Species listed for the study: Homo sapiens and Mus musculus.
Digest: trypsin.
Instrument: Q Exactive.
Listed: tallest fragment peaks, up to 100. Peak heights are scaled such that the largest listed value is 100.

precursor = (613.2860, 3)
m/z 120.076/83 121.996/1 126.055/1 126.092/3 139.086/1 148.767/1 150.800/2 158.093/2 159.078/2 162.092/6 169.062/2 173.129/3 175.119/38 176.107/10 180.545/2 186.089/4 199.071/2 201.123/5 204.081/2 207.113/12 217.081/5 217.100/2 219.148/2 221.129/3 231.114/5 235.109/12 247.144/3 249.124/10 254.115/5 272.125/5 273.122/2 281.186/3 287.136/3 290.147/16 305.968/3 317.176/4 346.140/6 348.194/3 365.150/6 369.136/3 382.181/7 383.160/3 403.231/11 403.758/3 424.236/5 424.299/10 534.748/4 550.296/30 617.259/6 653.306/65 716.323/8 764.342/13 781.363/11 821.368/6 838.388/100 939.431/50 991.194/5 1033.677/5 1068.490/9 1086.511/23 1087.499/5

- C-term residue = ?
  It is arginine (R).

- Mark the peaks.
  175.119 -> y1 +R, 290.147 -> y2 +D, 403.231 -> y3 +I, 550.296 -> y4 +F, 653.306 -> y5 +C, 781.363 -> y6 +Q, 838.388 -> y7 +G, 939.431 -> y8 +T, 1086.511 -> y9 +F, 235.109 -> b2 +FS, 158.093 -> y1-NH3, 273.122 -> y2-NH3, 764.342 -> y6-NH3, 382.181 -> y6-H2O++, 821.368 -> y7-NH3, 1068.490 -> y9-H2O, 534.748 -> y9-H2O++, 217.100 -> b2-H2O, 346.140 -> b3-H2O, 207.113 -> a2, 159.078 -> int TG, 173.129 -> int TV-CO, 186.089 -> int GQ, 199.071 -> int SE-H2O, 201.123 -> int TV, 217.081 -> int SE, 219.148 -> int VF-CO, 221.129 -> int FT-CO, 231.114 -> int FT-H2O, 247.144 -> int VF, 249.124 -> int FT, 287.136 -> int TGQ, 348.194 -> int TVF

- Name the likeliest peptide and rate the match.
  FSESTTVFTGQCFIDR (very high, 99%)

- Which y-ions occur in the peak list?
  y1, y2, y3, y4, y5, y6, y7, y8 and y9.